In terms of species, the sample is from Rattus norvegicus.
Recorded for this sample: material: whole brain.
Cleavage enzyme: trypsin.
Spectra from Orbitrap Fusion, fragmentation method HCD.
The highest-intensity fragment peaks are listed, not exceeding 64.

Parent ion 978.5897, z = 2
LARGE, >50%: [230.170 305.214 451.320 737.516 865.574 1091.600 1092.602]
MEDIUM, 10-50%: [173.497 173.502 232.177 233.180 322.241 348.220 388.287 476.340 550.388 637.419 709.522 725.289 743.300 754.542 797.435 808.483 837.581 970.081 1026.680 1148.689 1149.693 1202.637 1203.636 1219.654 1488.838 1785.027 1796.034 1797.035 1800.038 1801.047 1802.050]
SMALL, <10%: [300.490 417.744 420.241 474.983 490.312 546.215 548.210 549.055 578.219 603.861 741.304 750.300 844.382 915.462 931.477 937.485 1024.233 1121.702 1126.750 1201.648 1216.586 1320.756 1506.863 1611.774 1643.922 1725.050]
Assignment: [TMTpro]-K[TMTpro]QPGEGNSVK[TMTpro] - 0.99
Modifications: a TMTpro tag on the N-terminus, a TMTpro tag on K1 and a TMTpro tag on K10 | Formula: C67[13C]21H149N17[15N]6O25 | Calculated monoisotopic mass: 1955.1622 Da | Error: +1.4 ppm | Intensity explained: 49% | Bonds covered: 6 of 9 | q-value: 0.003 | Precursor neutral mass: 1955.165 Da | Residues the ladder does not order: P3-E5, G6-N7
Ions assigned:
m/z 451.320: y1 +K[TMTpro]
m/z 550.388: y2 +V
m/z 637.419: y3 +S
m/z 808.483: y5 +GN
m/z 1091.600: y8 +PGE
m/z 1219.654: y9 +Q
m/z 737.516: b1 +[TMTpro]-K[TMTpro]
m/z 865.574: b2 +Q
m/z 1148.689: b5 +PGE
m/z 1201.648: y9-H2O
m/z 1202.637: y9-NH3
m/z 1488.838: b9-NH3
m/z 709.522: a1
m/z 837.581: a2
m/z 970.081: prec-NH3²⁺
m/z 305.214: tag ion
m/z 1092.602: y8 isotope
m/z 1149.693: b5 isotope